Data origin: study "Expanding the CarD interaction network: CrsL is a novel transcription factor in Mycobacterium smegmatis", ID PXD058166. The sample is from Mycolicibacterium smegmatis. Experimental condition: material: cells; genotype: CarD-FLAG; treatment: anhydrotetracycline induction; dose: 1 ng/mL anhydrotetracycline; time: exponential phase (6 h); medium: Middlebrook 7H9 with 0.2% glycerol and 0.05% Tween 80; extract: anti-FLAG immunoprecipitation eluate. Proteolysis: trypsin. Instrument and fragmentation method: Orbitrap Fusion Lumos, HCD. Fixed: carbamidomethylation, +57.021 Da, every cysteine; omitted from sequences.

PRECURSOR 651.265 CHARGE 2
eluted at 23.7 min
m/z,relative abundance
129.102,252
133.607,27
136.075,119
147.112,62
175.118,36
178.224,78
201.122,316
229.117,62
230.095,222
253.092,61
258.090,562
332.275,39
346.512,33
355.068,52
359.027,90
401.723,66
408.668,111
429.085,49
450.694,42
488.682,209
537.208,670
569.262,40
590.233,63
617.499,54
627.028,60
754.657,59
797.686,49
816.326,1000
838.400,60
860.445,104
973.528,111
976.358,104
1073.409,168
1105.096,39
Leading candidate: DIPCPECN(-nh3)GTR
Chance of being right: 70%
Observed mass: 1300.515 Da
Annotation:
mz,ion
175.118,y1
201.122,a2
229.117,b2
230.095,int PC-CO
258.090,int PC
408.668,y7++
488.682,y8++
537.208,y9++
590.233,y5
816.326,y7
976.358,y8
1073.409,y9